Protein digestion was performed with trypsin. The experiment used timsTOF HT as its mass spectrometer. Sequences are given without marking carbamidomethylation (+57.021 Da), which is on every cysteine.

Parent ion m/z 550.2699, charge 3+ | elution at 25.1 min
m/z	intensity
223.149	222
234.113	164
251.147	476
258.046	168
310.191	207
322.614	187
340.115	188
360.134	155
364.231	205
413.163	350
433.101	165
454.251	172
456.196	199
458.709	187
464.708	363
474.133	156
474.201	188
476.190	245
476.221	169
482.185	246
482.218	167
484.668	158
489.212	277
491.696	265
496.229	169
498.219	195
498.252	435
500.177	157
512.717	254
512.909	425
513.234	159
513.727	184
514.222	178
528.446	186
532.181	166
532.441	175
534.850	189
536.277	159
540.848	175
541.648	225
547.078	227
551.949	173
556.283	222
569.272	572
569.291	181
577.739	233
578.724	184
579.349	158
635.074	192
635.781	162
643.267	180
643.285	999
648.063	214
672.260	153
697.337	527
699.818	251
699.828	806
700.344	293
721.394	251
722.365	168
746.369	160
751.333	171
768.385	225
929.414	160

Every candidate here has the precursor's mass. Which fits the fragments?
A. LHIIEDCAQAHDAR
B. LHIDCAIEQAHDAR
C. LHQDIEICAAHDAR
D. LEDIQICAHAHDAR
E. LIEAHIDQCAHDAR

A, peptide LHIIEDCAQAHDAR. b and y ions that find a matching peak: 10 for A, 7 for B, 4 for C, 2 for D and 2 for E.

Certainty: high
Ions assigned:
mz,ion
251.147,b(2)
360.134,int(CAQ)
364.231,b(3)
456.196,y(8)-NH3 2+
464.708,y(8) 2+
498.252,y(4)
569.272,y(5)
577.739,y(10)-H2O 2+
643.285,y(11) 2+
697.337,y(6)
699.828,y(12) 2+
721.394,b(6)
768.385,y(7)